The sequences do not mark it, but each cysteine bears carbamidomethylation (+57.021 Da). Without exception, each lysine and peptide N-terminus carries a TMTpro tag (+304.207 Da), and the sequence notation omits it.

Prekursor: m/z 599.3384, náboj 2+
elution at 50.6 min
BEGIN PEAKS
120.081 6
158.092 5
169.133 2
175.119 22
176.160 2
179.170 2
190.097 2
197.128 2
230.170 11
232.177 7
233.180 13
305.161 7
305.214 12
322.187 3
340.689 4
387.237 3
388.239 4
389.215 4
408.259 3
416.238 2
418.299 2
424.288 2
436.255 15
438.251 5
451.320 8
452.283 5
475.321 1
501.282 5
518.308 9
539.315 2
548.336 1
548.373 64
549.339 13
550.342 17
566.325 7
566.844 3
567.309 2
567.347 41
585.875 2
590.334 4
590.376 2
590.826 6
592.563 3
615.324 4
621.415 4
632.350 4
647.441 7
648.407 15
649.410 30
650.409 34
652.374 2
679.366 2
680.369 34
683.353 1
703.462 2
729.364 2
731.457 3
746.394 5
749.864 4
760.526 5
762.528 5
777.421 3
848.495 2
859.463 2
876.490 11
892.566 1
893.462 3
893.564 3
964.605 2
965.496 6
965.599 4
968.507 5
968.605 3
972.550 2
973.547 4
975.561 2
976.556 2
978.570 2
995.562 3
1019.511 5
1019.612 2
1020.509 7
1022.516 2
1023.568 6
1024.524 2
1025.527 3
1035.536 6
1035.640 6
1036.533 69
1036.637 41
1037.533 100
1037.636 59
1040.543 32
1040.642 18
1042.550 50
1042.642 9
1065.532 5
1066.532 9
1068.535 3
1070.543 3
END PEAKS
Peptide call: FNNPVFR
Match probability: 0.99
Modifications: only the fixed ones; Molecular formula: C50[13C]7H85N13[15N]2O13; Calculated monoisotopic mass: 1196.6627 Da; Error: -0.4 ppm; Explained intensity: 16%; From protein: E3 ubiquitin-protein ligase RNF31 (Rnf31, Q924T7); Position in protein: 99-105; Protein's organism: Mus musculus; Observed mass: 1196.662 Da
Ion assignments: [(175.12, "y1 +R"), (322.19, "y2 +F"), (518.31, "y4 +PV"), (632.35, "y5 +N"), (746.39, "y6 +N"), (452.28, "b1 +F"), (566.33, "b2 +N"), (680.37, "b3 +N"), (777.42, "b4 +P"), (876.49, "b5 +V"), (158.09, "y1-NH3"), (305.16, "y2-NH3"), (501.28, "y4-NH3"), (615.32, "y5-NH3"), (729.36, "y6-NH3"), (859.46, "b5-NH3"), (424.29, "a1"), (652.37, "a3"), (848.50, "a5"), (590.33, "parent-H2O^2+"), (590.83, "parent-NH3^2+"), (120.08, "immonium F"), (305.21, "intact tag")]

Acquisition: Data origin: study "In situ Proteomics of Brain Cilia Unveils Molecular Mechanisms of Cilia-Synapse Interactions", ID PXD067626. Species: Mus musculus. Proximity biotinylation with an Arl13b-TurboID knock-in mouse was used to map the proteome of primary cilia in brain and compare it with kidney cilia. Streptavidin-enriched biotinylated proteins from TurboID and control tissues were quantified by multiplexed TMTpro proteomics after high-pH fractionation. Experimental condition: extract: streptavidin-enriched biotinylated proteins; fraction: fraction 11. Proteolysis: trypsin. Ions fragmented via HCD.